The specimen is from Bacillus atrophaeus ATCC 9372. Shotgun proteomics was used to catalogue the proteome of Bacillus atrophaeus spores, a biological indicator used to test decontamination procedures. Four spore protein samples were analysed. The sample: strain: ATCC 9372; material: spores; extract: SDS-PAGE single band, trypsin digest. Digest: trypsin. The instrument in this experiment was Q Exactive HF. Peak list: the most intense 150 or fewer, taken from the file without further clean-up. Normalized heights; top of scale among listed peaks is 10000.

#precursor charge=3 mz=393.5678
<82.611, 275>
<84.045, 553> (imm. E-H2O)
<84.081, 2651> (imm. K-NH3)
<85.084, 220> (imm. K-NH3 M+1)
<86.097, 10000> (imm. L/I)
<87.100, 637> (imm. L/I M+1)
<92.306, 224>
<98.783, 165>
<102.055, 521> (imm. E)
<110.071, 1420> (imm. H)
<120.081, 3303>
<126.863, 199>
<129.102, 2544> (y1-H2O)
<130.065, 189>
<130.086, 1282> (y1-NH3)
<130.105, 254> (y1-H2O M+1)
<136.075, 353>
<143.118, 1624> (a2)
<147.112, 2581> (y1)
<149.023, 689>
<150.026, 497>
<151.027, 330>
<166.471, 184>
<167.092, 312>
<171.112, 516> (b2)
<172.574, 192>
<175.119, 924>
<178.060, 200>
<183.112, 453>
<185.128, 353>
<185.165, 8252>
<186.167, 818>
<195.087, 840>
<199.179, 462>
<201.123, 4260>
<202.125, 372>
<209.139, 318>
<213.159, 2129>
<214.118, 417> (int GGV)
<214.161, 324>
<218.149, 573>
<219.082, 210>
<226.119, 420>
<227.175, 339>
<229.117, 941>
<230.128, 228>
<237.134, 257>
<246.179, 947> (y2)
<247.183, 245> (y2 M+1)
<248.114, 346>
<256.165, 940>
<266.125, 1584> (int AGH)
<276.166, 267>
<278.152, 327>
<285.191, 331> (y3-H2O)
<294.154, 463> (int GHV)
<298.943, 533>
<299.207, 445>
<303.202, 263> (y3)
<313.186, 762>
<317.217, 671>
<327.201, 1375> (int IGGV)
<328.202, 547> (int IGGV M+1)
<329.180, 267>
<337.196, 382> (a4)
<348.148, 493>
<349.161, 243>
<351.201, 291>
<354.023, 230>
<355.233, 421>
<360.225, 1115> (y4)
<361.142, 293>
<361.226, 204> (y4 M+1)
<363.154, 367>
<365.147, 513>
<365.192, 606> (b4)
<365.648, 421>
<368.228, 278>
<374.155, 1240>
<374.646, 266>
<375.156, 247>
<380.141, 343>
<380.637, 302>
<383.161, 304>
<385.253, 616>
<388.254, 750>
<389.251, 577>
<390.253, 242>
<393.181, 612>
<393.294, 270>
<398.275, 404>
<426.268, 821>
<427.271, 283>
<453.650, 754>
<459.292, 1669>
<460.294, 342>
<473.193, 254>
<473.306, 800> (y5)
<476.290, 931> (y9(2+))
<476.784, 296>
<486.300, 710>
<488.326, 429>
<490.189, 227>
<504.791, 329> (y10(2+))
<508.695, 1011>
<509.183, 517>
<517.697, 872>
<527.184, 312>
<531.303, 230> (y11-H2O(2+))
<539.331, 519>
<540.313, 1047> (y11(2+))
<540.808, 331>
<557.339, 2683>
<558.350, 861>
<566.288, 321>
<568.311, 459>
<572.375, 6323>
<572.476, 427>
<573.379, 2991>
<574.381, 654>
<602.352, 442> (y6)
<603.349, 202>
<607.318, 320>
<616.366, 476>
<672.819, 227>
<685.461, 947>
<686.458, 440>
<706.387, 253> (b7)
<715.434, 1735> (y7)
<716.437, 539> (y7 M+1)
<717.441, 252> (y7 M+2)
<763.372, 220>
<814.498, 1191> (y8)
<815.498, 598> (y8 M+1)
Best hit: VAGHVLEIGGVK [confident]
Molecular formula: C53H91N15O15 | Precursor mass error: -0.3 ppm | Cleavages seen: 11 of 11 | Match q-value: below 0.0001 | Taxon: Bacillus atrophaeus | Neutral mass: 1177.682 Da
Probably mixed in: VILAAAVK, 2+, precursor 392.77. Ions: b2 213.16, y3 317.22, y4 388.25, y5 459.29, y6 572.38, y7 685.46